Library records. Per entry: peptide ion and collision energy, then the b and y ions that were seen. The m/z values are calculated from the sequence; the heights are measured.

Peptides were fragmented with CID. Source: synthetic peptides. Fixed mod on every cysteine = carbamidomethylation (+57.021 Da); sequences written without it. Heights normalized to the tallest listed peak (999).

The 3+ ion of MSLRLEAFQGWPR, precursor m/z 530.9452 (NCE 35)
175.12 209 y1
219.08 160 b2
229.63 97 y3^2
258.14 42 y4^2
272.17 219 y2
301.18 74 b5^2
322.17 116 y5^2
332.16 640 b3
395.70 999 y6^2
401.22 180 b7^2
431.22 101 y7^2
458.25 608 y3
488.26 321 b4
515.27 913 y4
538.78 46 b9^2
552.29 23 y9^2
567.29 170 b10^2
601.35 84 b5
630.34 74 y10^2
643.33 279 y5
660.33 187 b11^2
686.88 170 y11^2
708.86 80 b12^2
730.39 466 b6
730.39 466 y12^2
790.40 75 y6
801.43 212 b7
861.44 28 y7
948.50 96 b8
990.48 10 y8
1133.58 8 b10

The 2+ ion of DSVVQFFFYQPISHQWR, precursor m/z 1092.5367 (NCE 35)
361.20 22 y2
401.20 6 b4
489.26 48 y3
526.28 27 y8^2
529.26 17 b5
626.32 119 y4
676.33 64 b6
681.34 37 y10^2
713.35 250 y5
754.88 21 y11^2
823.40 78 b7
826.43 43 y6
828.41 86 y12^2
848.41 32 b14^2
892.44 98 y13^2
912.44 23 b15^2
923.48 999 y7
941.97 112 y14^2
970.47 87 b8
991.51 24 y15^2
1005.48 43 b16^2
1035.02 255 y16^2
1051.54 352 y8
1133.53 87 b9
1214.61 333 y9
1261.59 75 b10
1358.64 17 b11
1361.67 325 y10
1471.73 21 b12
1508.74 240 y11
1558.76 19 b13
1655.81 114 y12
1695.82 44 b14
1783.87 42 y13
1823.88 35 b15
1882.94 2 y14

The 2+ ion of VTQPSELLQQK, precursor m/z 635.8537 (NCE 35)
201.12 13 b2
275.17 26 y2
315.20 1 y5^2
329.18 53 b3
403.23 92 y3
423.24 6 y7^2
426.23 7 b4
471.77 37 y8^2
513.27 8 b5
516.31 91 y4
535.80 314 y9^2
586.32 79 y10^2
629.40 48 y5
642.31 4 b6
755.39 35 b7
758.44 17 y6
845.47 23 y7
868.48 54 b8
942.53 999 y8
996.54 29 b9
1070.58 49 y9
1124.59 19 b10
1171.63 1 y10

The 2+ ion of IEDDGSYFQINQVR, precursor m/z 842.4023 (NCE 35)
243.13 22 b2
274.19 63 y2
358.16 55 b3
402.25 118 y3
452.75 9 y7^2
473.19 91 b4
516.29 999 y4
530.21 35 b5
534.29 14 y8^2
577.80 11 y9^2
606.31 8 y10^2
617.24 57 b6
629.37 565 y5
663.83 18 y11^2
721.34 257 y12^2
757.43 699 y6
780.30 228 b7
785.86 49 y13^2
904.50 853 y7
927.37 171 b8
1055.43 247 b9
1067.56 494 y8
1154.60 126 y9
1168.52 458 b10
1211.62 251 y10
1282.56 93 b11
1326.64 91 y11
1410.62 93 b12
1441.67 132 y12
1509.69 152 b13
1570.71 6 y13

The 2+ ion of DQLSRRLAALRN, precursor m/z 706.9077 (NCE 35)
244.09 4 b2
289.16 1 y2
329.21 1 y6^2
357.18 3 b3
402.25 5 y3
407.26 1 y7^2
435.25 1 b7^2
444.21 2 b4
473.28 4 y4
485.31 6 y8^2
506.29 4 b9^2
528.82 6 y9^2
544.32 6 y5
562.83 61 b10^2
585.36 12 y10^2
600.31 13 b5
640.88 999 b11^2
649.39 281 y11^2
657.40 12 y6
756.41 5 b6
813.51 12 y7
869.50 3 b7
940.53 3 b8
969.61 2 y8
1011.57 6 b9
1056.64 4 y9
1124.65 9 b10
1169.72 3 y10
1280.75 2 b11
1297.78 1 y11

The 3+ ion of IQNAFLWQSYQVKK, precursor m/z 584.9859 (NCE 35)
242.15 64 b2
275.21 5 y2
333.20 9 y5^2
356.19 12 b3
374.28 3 y3
376.72 2 y6^2
427.23 12 b4
440.75 7 y7^2
502.33 7 y4
533.79 38 y8^2
574.30 21 b5
590.33 6 y9^2
663.86 72 y10^2
665.40 24 y5
687.38 11 b6
699.38 85 y11^2
752.43 28 y6
756.40 999 y12^2
803.92 13 b13^2
820.43 194 y13^2
873.46 4 b7
880.49 16 y7
1001.52 1 b8
1066.57 9 y8
1088.55 1 b9
1179.65 3 y9
1251.62 1 b10
1326.72 1 y10
1379.67 1 b11
1478.74 1 b12

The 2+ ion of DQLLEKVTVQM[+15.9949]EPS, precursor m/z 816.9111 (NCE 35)
244.09 40 b2
332.15 44 y3
357.18 101 b3
464.26 23 b8^2
470.26 107 b4
479.18 170 y4
582.28 51 y10^2
599.30 587 b5
607.24 999 y5
651.34 80 b11^2
695.37 121 y12^2
706.31 432 y6
715.86 214 b12^2
727.40 131 b6
759.40 203 y13^2
764.39 361 b13^2
807.36 455 y7
826.47 269 b7

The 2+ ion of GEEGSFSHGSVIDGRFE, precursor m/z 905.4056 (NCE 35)
295.13 26 y2
316.11 22 b3
373.14 15 b4
416.17 5 b8^2
451.23 29 y3
460.17 21 b5
488.19 6 b10^2
490.25 34 y9^2
508.25 999 y4
537.73 18 b11^2
558.78 50 y10^2
594.27 8 b12^2
602.29 33 y11^2
607.24 37 b6
623.28 823 y5
651.78 26 b13^2
675.83 81 y12^2
680.29 9 b14^2
694.27 26 b7
719.34 87 y13^2
736.36 339 y6
747.85 381 y14^2
758.34 265 b15^2
812.37 327 y15^2
831.33 666 b8
831.88 666 b16^2
835.43 162 y7
876.89 37 y16^2
888.35 262 b9
922.46 161 y8
975.38 124 b10
979.48 723 y9
1074.45 264 b11
1116.54 376 y10
1187.53 773 b12
1203.58 347 y11
1302.56 731 b13
1350.64 68 y12
1359.58 31 b14
1437.68 23 y13
1494.70 13 y14
1515.68 5 b15
1623.74 9 y15
1662.75 1 b16

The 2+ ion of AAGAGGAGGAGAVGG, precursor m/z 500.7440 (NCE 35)
143.08 1 b2
200.10 14 b3
232.13 105 y3
271.14 29 b4
303.17 25 y4
328.16 24 b5
360.19 88 y5
385.18 48 b6
431.22 34 y6
456.22 125 b7
488.25 77 y7
513.24 31 b8
545.27 163 y8
570.26 25 b9
616.30 29 y9
641.30 138 b10
673.33 33 y10
698.32 42 b11
730.35 88 y11
769.36 368 b12
801.38 16 y12
858.41 10 y13
868.43 999 b13
925.45 4 b14
929.44 1 y14

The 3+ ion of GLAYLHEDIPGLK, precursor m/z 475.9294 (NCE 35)
147.11 1 y1
159.11 1 y3^2
171.11 44 b2
207.64 2 y4^2
242.15 12 b3
260.20 1 y2
264.18 1 y5^2
317.22 1 y3
321.69 1 y6^2
328.18 1 b6^2
386.22 1 y7^2
392.70 1 b7^2
405.21 8 b4
414.27 9 y4
450.22 1 b8^2
454.75 18 y8^2
506.76 4 b9^2
511.29 50 y9^2
518.30 5 b5
527.36 16 y5
555.28 2 b10^2
583.80 6 b11^2
592.82 135 y10^2
628.34 999 y11^2
640.34 2 b12^2
642.38 1 y6
655.36 2 b6
684.88 1 y12^2
771.42 2 y7
784.40 1 b7
899.43 1 b8
908.48 1 y8
1012.51 1 b9
1109.56 1 b10

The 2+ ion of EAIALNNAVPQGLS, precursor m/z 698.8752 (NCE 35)
201.09 2 b2
219.13 3 y2
276.16 4 y3
314.17 9 b3
385.21 16 b4
404.21 2 y4
498.29 21 b5
501.27 999 y5
600.34 79 y6
612.34 25 b6
671.37 169 y7
726.38 7 b7
785.42 30 y8
797.42 48 b8
896.48 814 b9
899.46 47 y9
993.54 1 b10
1012.54 14 y10
1083.58 43 y11
1121.59 23 b11
1178.62 24 b12
1196.66 2 y12
1291.70 1 b13

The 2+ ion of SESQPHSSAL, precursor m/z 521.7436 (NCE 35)
203.14 40 y2
217.08 450 b2
290.17 8 y3
304.11 95 b3
370.19 2 y7^2
377.16 35 b7^2
377.20 35 y4
413.71 481 y8^2
420.68 7 b8^2
432.17 162 b4
456.20 229 b9^2
478.23 14 y9^2
514.26 36 y5
529.23 2 b5
611.31 999 y6
666.28 61 b6
739.37 116 y7
753.32 25 b7
826.41 915 y8
840.35 65 b8
911.39 131 b9
955.45 2 y9

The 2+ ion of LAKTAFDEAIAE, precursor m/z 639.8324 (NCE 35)
185.13 9 b2
219.10 272 y2
313.22 31 b3
332.18 44 y3
374.21 4 b7^2
403.22 45 y4
414.27 25 b4
438.73 7 b8^2
474.25 88 b9^2
485.31 89 b5
530.79 246 b10^2
532.26 58 y5
566.31 427 b11^2
583.29 10 y11^2
632.38 66 b6
647.29 50 y6
747.40 122 b7
794.36 89 y7
865.39 18 y8
876.45 168 b8
947.48 321 b9
966.44 62 y9
1060.57 999 b10
1094.54 49 y10
1131.60 191 b11
1165.57 5 y11

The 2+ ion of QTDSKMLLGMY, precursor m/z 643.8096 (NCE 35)
182.08 75 y1
230.11 36 b2
313.12 171 y2
345.14 15 b3
346.16 35 b6^2
370.14 279 y3
402.70 10 b7^2
428.23 18 y7^2
432.17 32 b4
459.24 46 b8^2
483.23 427 y4
487.75 97 b9^2
529.26 61 y9^2
553.27 999 b10^2
560.27 40 b5
579.78 61 y10^2
596.31 67 y5
691.31 48 b6
727.35 81 y6
804.39 209 b7
855.45 46 y7
917.48 362 b8
942.48 71 y8
974.50 139 b9
1057.51 142 y9
1105.54 389 b10
1158.55 17 y10